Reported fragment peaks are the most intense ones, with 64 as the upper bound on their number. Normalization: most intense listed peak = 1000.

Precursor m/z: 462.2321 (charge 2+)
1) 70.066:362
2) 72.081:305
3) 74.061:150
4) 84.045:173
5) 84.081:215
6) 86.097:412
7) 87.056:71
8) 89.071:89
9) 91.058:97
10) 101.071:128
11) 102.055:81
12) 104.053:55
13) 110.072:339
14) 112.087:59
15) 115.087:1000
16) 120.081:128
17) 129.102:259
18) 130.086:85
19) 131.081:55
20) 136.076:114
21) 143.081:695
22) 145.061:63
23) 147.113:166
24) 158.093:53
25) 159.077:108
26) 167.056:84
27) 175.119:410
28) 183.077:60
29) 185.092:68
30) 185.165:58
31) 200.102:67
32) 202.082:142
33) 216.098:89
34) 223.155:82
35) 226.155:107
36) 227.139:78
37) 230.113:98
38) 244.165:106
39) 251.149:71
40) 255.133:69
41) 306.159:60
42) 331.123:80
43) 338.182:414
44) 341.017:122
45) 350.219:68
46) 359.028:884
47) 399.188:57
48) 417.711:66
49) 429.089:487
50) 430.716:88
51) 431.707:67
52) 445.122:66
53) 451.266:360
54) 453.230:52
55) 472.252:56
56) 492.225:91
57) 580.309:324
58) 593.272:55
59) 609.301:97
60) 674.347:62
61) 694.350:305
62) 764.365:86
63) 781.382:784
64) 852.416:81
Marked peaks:
175.119: y1+
338.182: y2+
451.266: y3+
580.309: y4+
694.350: y5+
781.382: y6+
852.416: y7+
143.081: b2+
230.113: b3+
158.093: y1-NH3+
417.711: y7-H2O++
115.087: a2+
453.230: precursor-H2O++
131.081: internal AS-CO
159.077: internal AS
202.082: internal SN
331.123: internal SNE
84.045: imm(E-H2O)
86.097: imm(L/I)
87.056: imm(N)
102.055: imm(E)
112.087: imm(R-NH3)
136.076: imm(Y)
Match: AASNEIYR
Confidence in the match: 99%
Molecular formula: C39H62N12O14
Precursor error: -1.3 ppm
Cleavages seen: 7 of 7
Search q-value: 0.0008
Measured neutral mass: 922.450 Da

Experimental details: The sample under study is from Methylocystis hydrogenophila. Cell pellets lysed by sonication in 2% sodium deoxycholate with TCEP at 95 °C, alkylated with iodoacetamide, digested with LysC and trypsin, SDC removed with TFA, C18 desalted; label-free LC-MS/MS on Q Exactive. Conditions of this sample: strain: SC2; material: cells. enzyme=trypsin. For these measurements the instrument was Q Exactive.